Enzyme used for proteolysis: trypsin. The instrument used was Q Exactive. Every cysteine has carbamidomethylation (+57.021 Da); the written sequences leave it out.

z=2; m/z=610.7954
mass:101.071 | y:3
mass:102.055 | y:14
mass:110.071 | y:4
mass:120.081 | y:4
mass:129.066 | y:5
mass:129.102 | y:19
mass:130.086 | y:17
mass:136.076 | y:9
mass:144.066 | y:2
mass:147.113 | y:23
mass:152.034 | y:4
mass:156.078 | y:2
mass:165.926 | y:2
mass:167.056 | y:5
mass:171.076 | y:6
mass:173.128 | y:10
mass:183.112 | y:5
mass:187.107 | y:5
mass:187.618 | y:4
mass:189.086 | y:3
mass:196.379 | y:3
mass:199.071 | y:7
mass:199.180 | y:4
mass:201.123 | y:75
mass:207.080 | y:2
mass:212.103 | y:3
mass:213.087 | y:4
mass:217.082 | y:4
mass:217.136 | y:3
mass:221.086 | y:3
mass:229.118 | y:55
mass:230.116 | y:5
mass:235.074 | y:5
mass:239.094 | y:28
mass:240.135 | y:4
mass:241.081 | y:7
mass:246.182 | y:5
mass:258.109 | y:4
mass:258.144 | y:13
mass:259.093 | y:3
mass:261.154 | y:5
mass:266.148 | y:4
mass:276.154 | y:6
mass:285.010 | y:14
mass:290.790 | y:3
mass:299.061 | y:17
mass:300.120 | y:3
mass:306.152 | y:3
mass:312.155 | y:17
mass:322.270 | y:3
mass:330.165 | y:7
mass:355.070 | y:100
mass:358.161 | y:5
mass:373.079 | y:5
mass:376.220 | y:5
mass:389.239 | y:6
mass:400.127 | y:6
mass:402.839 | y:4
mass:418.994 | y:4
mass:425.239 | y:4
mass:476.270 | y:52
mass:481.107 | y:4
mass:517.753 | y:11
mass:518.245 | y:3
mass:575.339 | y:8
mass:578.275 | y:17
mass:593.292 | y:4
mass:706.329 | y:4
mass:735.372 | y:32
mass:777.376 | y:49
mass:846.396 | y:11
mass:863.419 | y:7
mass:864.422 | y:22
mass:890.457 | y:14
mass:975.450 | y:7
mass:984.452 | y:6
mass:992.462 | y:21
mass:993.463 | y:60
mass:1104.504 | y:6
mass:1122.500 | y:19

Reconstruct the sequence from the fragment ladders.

The precursor appears at m/z 610.7954 with charge 2+; its neutral mass is 1219.576 Da.

y ladder, read from the C-terminal end, beginning with water plus a proton (19.018):
y1 147.113: +128.095 = K
y2 276.154: +129.041 = E
y3 389.239: +113.085 = L/I
y4 476.270: +87.031 = S
y5 575.339: +99.069 = V
y6 735.372: +160.033 = C(+57.02)
y7 863.419: +128.047 = Q
y8 992.462: +129.043 = E
Mass difference, last y ion to MH+: 228.12 = a gap that could be D + L/I, or E + V

b series, read from the N-terminus, beginning at a proton (1.007):
b2 229.118: +228.111 = a gap that could be D + L/I, or E + V, or M + P
b3 358.161: +129.043 = E

Combined: (228.111 Da)EQCVSLEK. These steps give only the mass of each gap. Leu and Ile weigh the same, so both are written L.

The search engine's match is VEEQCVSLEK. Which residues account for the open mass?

228.111 Da is VE, whose residues add up to 228.111.
Peptide mass: 1219.575 Da (calculated).

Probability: 0.99
Assigned peaks:
  147.113 y1
  276.154 y2
  389.239 y3
  476.270 y4
  575.339 y5
  735.372 y6
  863.419 y7
  992.462 y8
  229.118 b2
  358.161 b3
  129.102 y1-H2O
  130.086 y1-NH3
  258.144 y2-H2O
  846.396 y7-NH3
  975.450 y8-NH3
  201.123 a2
  330.165 a3
  101.071 Q immonium
  102.055 E immonium